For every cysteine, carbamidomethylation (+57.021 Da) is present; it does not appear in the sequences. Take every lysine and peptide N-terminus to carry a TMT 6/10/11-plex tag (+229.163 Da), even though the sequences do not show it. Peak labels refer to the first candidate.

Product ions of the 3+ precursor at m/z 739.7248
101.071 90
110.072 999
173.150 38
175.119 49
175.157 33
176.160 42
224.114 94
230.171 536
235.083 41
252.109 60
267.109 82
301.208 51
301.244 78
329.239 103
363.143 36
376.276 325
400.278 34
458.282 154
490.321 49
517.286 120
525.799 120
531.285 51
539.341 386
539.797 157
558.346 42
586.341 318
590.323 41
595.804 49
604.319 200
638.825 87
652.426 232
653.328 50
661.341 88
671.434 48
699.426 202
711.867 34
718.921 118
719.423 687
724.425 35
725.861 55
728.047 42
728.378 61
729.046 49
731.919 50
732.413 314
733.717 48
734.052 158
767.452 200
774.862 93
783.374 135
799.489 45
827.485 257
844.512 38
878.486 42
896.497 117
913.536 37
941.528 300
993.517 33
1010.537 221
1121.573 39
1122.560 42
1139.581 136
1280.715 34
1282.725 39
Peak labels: immonium Q = 101.071, immonium H = 110.072, internal NH-CO = 224.114, whole tag = 230.171, internal NH = 252.109, internal HE = 267.109, a1 = 301.244, b1 = 329.239, y1 = 376.276, b2 = 458.282, b7-NH3²⁺ = 531.285, y2 = 539.341, b7²⁺ = 539.797, a3 = 558.346, b3 = 586.341, b8-NH3²⁺ = 595.804, b8²⁺ = 604.319, y8²⁺ = 638.825, y3 = 652.426, b9²⁺ = 661.341, a4 = 671.434, b4 = 699.426, b10²⁺ = 725.861, parent-H2O³⁺ = 733.717, parent-NH3³⁺ = 734.052, y4 = 767.452, b11-NH3²⁺ = 774.862, b11²⁺ = 783.374, a5 = 799.489, b5 = 827.485, y5-H2O = 878.486, y5 = 896.497, a6 = 913.536, b6 = 941.528, y6-NH3 = 993.517, y6 = 1010.537, y7-H2O = 1121.573, y7-NH3 = 1122.560, y7 = 1139.581
Peptide call: VEQLQNHENEDIYK
Estimated confidence: high, 99%
Could also be: none close
PTMs: only the fixed ones | Elemental formula: C91[13C]8H155N23[15N]2O32 | Source protein: Importin subunit alpha (KPNA4, I3J6S5) | Residues: 462-475 | Protein's organism: Oreochromis niloticus | Residues whose order the peaks leave open: none

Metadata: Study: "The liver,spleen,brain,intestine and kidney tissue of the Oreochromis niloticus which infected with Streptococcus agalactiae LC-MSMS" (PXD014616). The biological material was derived from Oreochromis niloticus niloticus. Digestion protease: trypsin. Measured on Q Exactive (HCD).